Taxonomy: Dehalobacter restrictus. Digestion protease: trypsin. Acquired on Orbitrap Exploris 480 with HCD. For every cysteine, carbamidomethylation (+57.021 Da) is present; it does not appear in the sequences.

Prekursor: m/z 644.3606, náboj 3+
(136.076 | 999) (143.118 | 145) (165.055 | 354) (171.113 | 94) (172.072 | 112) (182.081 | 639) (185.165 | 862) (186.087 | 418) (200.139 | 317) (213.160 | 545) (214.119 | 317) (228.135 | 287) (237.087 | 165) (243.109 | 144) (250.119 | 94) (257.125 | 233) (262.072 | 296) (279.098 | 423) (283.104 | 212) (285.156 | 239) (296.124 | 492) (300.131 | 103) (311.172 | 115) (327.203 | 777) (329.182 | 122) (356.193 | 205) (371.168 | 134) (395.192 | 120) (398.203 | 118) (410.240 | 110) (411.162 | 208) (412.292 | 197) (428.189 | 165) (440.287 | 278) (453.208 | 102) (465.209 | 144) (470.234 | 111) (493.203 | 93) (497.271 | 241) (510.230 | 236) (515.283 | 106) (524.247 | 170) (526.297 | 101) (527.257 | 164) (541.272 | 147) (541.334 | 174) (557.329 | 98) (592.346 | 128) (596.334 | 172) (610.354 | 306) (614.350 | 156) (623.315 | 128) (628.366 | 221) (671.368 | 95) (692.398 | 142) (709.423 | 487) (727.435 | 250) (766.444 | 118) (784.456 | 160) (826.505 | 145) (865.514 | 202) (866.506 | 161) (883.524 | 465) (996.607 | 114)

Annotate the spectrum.
y1 +Y at 182.081, y2 +N at 296.124, y3 +V at 395.192, b2 +IV at 213.160, b3 +N at 327.203, b4 +I at 440.287, b5 +T at 541.334, b6 +S at 628.366, b7 +V at 727.435, b8 +V at 826.505, b9 +G at 883.524, b10 +I at 996.607, y2-NH3 at 279.098, b6-H2O at 610.354, b7-H2O at 709.423, b9-H2O at 865.514, b9-NH3 at 866.506, a2 at 185.165, a4 at 412.292, internal GI-CO at 143.118, internal GI at 171.113, internal GN at 172.072, internal NA at 186.087, internal NI-CO at 200.139, internal VN at 214.119, internal NI at 228.135, internal GNA at 243.109, internal AGQ at 257.125, internal LGN at 285.156, internal GNAG at 300.131, internal NIT-H2O at 311.172, internal NIT at 329.182, internal LGNA at 356.193, internal NAGQ at 371.168, Imm-Y at 136.076

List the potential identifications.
{"IVNITSVVGILGNAGQVNY": 0.99}

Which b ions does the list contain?
b2, b3, b4, b5, b6, b7, b8, b9 and b10.